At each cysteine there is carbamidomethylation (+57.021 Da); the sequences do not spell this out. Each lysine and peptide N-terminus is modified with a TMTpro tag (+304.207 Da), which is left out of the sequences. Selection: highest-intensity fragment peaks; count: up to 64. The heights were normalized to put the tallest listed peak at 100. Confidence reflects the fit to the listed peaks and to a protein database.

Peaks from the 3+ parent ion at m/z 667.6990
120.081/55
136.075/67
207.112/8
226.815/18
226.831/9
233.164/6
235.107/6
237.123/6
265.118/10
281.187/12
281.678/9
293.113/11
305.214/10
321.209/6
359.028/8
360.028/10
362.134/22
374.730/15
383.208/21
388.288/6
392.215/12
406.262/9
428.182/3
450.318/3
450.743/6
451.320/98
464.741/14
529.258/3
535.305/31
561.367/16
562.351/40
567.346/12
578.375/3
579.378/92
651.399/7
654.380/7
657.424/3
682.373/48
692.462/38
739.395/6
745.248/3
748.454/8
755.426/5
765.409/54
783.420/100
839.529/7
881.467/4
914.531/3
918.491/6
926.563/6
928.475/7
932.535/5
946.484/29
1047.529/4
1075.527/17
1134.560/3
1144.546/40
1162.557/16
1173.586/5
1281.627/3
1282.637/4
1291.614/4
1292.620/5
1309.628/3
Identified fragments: 451.320 y1 +K, 579.378 y2 +Q, 692.462 y3 +I, 839.529 y4 +F, 926.563 y5 +S, 406.262 b1 +T, 535.305 b2 +E, 682.373 b3 +F, 783.420 b4 +T, 946.484 b5 +Y, 1075.527 b6 +E, 1162.557 b7 +S, 1309.628 b8 +F, 561.367 y2-H2O, 562.351 y2-NH3, 281.678 y2-NH3++, 765.409 b4-H2O, 928.475 b5-H2O, 1144.546 b7-H2O, 1291.614 b8-H2O, 654.380 a3, 755.426 a4, 918.491 a5, 1047.529 a6, 1134.560 a7, 1281.627 a8, 207.112 internal SF-CO, 235.107 internal SF, 237.123 internal TY-CO, 265.118 internal TY, 293.113 internal YE, 120.081 F immonium, 136.075 Y immonium, 305.214 intact tag, 1282.637 a8 isotope, 1292.620 b8-H2O isotope
Top candidate: TEFTYESFIQK (high, 99%)
Formula: C81[13C]14H143N15[15N]4O27
Precursor mass error: -0.0 ppm
Backbone bonds with an ion: 10 of 10
Precursor neutral mass: 2000.075 Da

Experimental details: This one is from Bdellovibrio bacteriovorus HD100. Sample conditions: strain: HD100 and K-12 MG1655; material: cell pellet; genotype: wild type; medium: Ca/HEPES buffer. The digestion used trypsin. Source instrument: Orbitrap Fusion Lumos.